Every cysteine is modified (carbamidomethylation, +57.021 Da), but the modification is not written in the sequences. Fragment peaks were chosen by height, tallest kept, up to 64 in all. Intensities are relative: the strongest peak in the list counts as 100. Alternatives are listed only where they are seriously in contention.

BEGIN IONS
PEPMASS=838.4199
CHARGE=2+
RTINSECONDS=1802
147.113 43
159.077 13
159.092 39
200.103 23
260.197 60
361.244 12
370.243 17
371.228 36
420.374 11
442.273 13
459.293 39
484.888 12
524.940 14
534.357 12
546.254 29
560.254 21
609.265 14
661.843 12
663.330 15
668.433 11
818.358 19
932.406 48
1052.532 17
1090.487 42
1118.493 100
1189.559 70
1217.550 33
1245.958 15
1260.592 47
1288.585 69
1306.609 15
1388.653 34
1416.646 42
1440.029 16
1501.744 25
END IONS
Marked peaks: y1 (147.113), y2 (260.197), y4 (459.293), b2 (159.077), b8 (818.358), b9 (932.406), b10 (1118.493), b11 (1217.550), b12 (1288.585), b13 (1416.646), y3-H2O (370.243), y3-NH3 (371.228), a10 (1090.487), a11 (1189.559), a12 (1260.592), a13 (1388.653), int(AQ) (200.103), imm. W (159.092)
First choice: ASSTAERDNWVAQLK
Estimated confidence: high, 99%
PTMs: none | Formula: C71H114N22O25 | Precursor mass error: -4.4 ppm | Share of listed intensity explained: 75% | Bonds covered: 8 of 14 | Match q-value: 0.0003 | From protein: PH domain-containing protein (MMYC01_201782, A0A175VVQ1) | Neutral mass: 1674.825 Da

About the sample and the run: Sample: Madurella mycetomatis. Sample conditions: strain: MM55; material: mycelia; treatment: iron limitation; time: 7 days; medium: iron-deplete yeast nitrogen base with glucose and glutamine, pH 6.5; extract: SDS lysate, FASP tryptic digest. Protein digestion was performed with trypsin. These are HCD spectra acquired on Q Exactive.